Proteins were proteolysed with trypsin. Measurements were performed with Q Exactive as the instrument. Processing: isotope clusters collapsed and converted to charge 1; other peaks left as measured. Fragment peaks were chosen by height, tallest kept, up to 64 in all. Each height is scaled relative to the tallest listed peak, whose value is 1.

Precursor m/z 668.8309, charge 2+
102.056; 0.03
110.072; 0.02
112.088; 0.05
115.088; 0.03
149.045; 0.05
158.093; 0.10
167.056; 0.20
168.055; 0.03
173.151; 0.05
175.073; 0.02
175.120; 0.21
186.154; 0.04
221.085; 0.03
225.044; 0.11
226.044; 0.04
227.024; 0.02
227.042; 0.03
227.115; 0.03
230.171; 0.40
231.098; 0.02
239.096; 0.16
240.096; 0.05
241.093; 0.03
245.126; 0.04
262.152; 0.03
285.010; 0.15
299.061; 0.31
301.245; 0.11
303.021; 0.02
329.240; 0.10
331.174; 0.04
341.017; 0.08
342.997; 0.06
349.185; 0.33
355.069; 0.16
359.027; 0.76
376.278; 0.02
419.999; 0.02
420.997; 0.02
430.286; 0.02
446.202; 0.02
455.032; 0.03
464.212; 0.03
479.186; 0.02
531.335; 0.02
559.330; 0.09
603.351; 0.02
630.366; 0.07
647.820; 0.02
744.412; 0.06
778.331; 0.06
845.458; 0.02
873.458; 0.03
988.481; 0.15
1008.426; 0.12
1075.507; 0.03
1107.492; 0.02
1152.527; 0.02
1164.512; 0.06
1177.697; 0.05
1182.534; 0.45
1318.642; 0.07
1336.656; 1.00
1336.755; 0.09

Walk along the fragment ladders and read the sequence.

The neutral mass is 1335.647 Da for the 2+ precursor at m/z 668.8309.

Starting from water plus a proton (19.018), the y series reads from the C-terminus:
y1 175.120: +156.102 = R
y2 262.152: +87.032 = S
y3 349.185: +87.033 = S
y4 464.212: +115.027 = D
y? 778.331: +314.119 = a gap that may be Q + W (this step gives no order)
y? 1008.426: +230.095 = a gap that may be E + T, or M + V (this step gives no order)
Last y ion to whole peptide (MH+): 328.23 = V with the terminal +229.16

b series, read from the N-terminus, starting from a proton (1.007):
b1 329.240: +328.233 = V with the terminal +229.16
b2 430.286: +101.046 = T
b3 559.330: +129.044 = E
b4 630.366: +71.036 = A
b5 744.412: +114.046 = N
b6 873.458: +129.046 = E
b7 988.481: +115.023 = D
b8 1075.507: +87.026 = S
Remainder from the last b ion to MH+ minus water: 243.14 = a gap that may be R + S (this step gives no order)

The sequence assigned to this spectrum is [+229.1629]-VTEANEDSSR, and its computed mass is 1335.647 Da.

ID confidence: confident, 99%
Assignments:
y1 175.120
y2 262.152
y3 349.185
y4 464.212
y7 778.331
y9 1008.426
b1 329.240
b2 430.286
b3 559.330
b4 630.366
b5 744.412
b6 873.458
b7 988.481
b8 1075.507
y1-NH3 158.093
y2-NH3 245.126
y3-H2O 331.174
y4-H2O 446.202
a1 301.245
a3 531.335
a6 845.458
p 1336.656
E immonium 102.056
R-NH3 immonium 112.088
tag ion 230.171